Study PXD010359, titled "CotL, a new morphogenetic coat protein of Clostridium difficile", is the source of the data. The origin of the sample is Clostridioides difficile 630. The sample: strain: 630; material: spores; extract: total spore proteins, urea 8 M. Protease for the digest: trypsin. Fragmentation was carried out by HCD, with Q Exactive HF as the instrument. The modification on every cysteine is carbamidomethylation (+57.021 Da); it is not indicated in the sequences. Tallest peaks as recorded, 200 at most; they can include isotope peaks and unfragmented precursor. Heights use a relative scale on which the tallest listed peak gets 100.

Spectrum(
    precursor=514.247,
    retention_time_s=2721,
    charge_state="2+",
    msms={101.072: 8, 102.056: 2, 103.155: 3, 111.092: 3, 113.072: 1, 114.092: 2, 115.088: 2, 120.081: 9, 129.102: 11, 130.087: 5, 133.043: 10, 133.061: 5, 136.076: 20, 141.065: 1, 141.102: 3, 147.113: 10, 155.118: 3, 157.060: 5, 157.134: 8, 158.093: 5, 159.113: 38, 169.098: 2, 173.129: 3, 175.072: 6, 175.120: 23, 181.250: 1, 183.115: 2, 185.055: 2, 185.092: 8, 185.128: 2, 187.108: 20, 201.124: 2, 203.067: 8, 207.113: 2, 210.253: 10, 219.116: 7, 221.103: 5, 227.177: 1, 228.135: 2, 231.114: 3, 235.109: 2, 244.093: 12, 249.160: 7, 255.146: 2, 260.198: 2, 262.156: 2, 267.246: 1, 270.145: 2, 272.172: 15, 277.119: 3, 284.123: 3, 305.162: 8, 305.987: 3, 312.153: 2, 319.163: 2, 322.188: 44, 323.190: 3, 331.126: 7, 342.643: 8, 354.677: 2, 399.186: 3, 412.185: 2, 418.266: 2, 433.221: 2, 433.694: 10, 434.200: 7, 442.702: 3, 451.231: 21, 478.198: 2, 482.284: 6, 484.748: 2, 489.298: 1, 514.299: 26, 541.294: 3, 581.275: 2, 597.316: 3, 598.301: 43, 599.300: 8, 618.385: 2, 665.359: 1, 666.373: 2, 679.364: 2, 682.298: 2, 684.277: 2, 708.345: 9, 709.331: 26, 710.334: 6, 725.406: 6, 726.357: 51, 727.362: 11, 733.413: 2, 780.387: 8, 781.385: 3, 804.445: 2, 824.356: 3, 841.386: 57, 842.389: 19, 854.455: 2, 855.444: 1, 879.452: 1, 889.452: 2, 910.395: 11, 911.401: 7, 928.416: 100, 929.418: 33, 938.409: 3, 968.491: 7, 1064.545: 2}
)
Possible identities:
1) VSDQFEFR (confidence 0.99)
Mods: none | Elemental formula: C46H66N12O15 | Monoisotopic mass: 1026.4771 Da | Bonds covered: 7 of 7 | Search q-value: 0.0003 | Observed mass: 1026.479 Da | Residues whose order the peaks leave open: none
Marked peaks: 928.416 is y7 | 841.386 is y6 | 726.357 is y5 | 322.188 is y2 | 598.301 is y4 | 159.113 is a2 | 929.418 is y7 isotope | 709.331 is y5-NH3 | 175.120 is y1 | 451.231 is y3 | 187.108 is b2 | 842.389 is y6 isotope | 244.093 is internal DQ | 727.362 is y5 isotope | 708.345 is y5-H2O | 120.081 is immonium F | 203.067 is internal SD | 305.162 is y2-NH3 | 101.072 is immonium Q | 599.300 is y4 isotope | 331.126 is internal SDQ | 710.334 is y5-NH3 isotope | 175.072 is internal SD-CO | 158.093 is y1-NH3 | 323.190 is y2 isotope | 824.356 is y6-NH3 | 284.123 is b3-H2O | 277.119 is internal FE | 102.056 is immonium E | 478.198 is internal SDQF | 169.098 is b2-H2O | 354.677 is y5-H2O++ | 433.221 is y3-H2O | 581.275 is y4-NH3 | 412.185 is b4-H2O | 185.055 is internal SD-H2O